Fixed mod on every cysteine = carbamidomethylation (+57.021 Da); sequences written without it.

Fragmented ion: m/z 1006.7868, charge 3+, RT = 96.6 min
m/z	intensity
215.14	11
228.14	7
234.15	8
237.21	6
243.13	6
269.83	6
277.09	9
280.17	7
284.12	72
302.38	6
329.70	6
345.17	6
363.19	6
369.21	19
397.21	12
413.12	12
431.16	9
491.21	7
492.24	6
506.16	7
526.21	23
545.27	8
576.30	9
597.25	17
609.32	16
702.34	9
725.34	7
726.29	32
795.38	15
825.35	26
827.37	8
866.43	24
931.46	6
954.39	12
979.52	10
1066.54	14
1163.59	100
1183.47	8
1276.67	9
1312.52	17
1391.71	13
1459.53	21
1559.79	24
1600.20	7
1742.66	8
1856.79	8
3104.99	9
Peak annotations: y2+ = 234.15, y3+ = 363.19, y5+ = 609.32, y7+ = 795.38, y8+ = 866.43, y9+ = 979.52, y10+ = 1066.54, y11+ = 1163.59, y12+ = 1276.67, y13+ = 1391.71, y15+ = 1559.79, b3+ = 413.12, b4+ = 526.21, b5+ = 597.25, b6+ = 726.29, b7+ = 825.35, b8+ = 954.39, b10+ = 1183.47, b11+ = 1312.52, b12+ = 1459.53, b15+ = 1742.66, y3-H2O+ = 345.17, EM[+15.9949] internal = 277.09, PAD internal = 284.12, PSLA internal = 369.21, PADL internal = 397.21, M[+15.9949]PAD internal = 431.16, DFVE internal = 491.21, NDEM[+15.9949] internal = 506.16
Match: [+27.9949]-SHCIAEVENDEM[+15.9949]PADLPSLAADFVESK (75%); S[+27.9949]HCIAEVENDEM[+15.9949]PADLPSLAADFVESK (10%)
Positional isomers that this scan does not fully resolve.
Protein match: Albumin (ALB, P02768)
Protein's organism: Homo sapiens
Neutral mass: 3017.339 Da

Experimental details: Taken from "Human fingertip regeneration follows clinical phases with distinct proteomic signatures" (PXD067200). Origin (species): Homo sapiens. Sample conditions: material: wound fluid; clinical group: fingertip amputation wound; treatment: silicone finger cap. The protein sample was treated with trypsin for digestion. MS used: Q Exactive HF.